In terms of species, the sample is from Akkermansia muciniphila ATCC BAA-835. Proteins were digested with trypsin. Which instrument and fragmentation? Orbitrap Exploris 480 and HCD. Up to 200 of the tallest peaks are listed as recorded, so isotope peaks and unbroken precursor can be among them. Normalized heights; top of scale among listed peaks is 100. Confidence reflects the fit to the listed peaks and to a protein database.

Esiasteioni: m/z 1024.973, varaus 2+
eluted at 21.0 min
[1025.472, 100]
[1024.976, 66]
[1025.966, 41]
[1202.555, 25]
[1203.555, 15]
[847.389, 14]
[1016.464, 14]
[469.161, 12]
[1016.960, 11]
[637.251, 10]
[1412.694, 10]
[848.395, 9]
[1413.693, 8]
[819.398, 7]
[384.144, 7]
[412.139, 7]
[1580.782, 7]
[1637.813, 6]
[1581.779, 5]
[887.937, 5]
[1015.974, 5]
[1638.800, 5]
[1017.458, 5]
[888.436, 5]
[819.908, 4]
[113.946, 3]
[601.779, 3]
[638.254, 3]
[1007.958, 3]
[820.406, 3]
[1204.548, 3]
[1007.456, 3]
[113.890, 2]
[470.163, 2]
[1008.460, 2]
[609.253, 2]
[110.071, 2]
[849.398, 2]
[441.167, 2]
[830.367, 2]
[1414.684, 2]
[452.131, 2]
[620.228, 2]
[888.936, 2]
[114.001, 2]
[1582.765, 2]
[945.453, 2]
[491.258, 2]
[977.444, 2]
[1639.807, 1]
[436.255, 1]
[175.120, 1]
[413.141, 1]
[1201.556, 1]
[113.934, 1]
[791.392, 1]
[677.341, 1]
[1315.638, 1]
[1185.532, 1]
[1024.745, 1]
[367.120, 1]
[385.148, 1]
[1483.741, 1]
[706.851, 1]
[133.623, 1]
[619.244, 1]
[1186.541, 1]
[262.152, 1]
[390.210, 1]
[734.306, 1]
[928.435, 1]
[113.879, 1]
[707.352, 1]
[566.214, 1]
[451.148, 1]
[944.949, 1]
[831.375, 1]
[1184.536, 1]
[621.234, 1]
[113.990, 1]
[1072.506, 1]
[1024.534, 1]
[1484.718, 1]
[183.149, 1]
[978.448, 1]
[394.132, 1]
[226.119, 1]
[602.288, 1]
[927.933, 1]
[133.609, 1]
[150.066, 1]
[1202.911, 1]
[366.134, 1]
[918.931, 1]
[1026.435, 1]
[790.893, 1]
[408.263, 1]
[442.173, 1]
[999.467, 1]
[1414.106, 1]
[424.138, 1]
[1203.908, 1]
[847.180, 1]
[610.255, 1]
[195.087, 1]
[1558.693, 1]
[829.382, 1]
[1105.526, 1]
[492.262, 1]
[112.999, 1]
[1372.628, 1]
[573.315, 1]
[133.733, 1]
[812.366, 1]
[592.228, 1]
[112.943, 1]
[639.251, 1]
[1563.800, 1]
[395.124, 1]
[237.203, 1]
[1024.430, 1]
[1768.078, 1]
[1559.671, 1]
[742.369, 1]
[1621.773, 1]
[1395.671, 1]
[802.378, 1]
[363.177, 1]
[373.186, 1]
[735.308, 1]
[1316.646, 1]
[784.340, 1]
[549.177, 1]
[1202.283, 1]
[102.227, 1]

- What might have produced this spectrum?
  GCNHGPAPIPQEGNWTQSR - confident, 99%

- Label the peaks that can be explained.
  - prec^2 isotope, 1025.472
- prec^2, 1024.976
- prec^2 2nd isotope, 1025.966
- y10, 1202.555
- y10 isotope, 1203.555
- b9, 847.389
- prec-NH3^2, 1016.464
- b5, 469.161
- prec-NH3^2 isotope, 1016.960
- b7, 637.251
- y12, 1412.694
- b9 isotope, 848.395
- y12 isotope, 1413.693
- y15^2, 819.398
- a4, 384.144
- b4, 412.139
- y14, 1580.782
- y15, 1637.813
- y14 isotope, 1581.779
- y16^2, 887.937
- prec-H2O^2, 1015.974
- prec-NH3^2 2nd isotope, 1017.458
- y16^2 isotope, 888.436
- y10^2, 601.779
- b7 isotope, 638.254
- y10 2nd isotope, 1204.548
- b5 isotope, 470.163
- a7, 609.253
- H immonium, 110.071
- b9 2nd isotope, 849.398
- a5, 441.167
- b16^2, 830.367
- y12 2nd isotope, 1414.684
- b5-NH3, 452.131
- b7-NH3, 620.228
- y16^2 2nd isotope, 888.936
- y17^2 isotope, 945.453
- y4, 491.258
- y8, 977.444
- PIPQ internal, 436.255
- y1, 175.120
- b4 isotope, 413.141
- b12, 1201.556
- y6, 791.392
- y5, 677.341
- y11, 1315.638
- y10-NH3, 1185.532
- a4 isotope, 385.148
- y13, 1483.741
- y12^2, 706.851
- b7-H2O, 619.244
- y10-NH3 isotope, 1186.541
- y2, 262.152
- y3, 390.210
- b8, 734.306
- y12^2 isotope, 707.352
- b6, 566.214
- b5-H2O, 451.148
- y17^2, 944.949
- b12-NH3, 1184.536
- b7-NH3 isotope, 621.234
- b11, 1072.506
- y8 isotope, 978.448
- b4-H2O, 394.132
- PQ internal, 226.119
- y14^2, 790.893
- a5 isotope, 442.173
- a7 isotope, 610.255
- HG internal, 195.087
- b15, 1558.693
- b9-H2O, 829.382
- y4 isotope, 492.262
- b14, 1372.628
- y13^2, 742.369
- y12-NH3, 1395.671
- HGPA internal, 363.177
- y3-NH3, 373.186
- b8 isotope, 735.308
- y11 isotope, 1316.646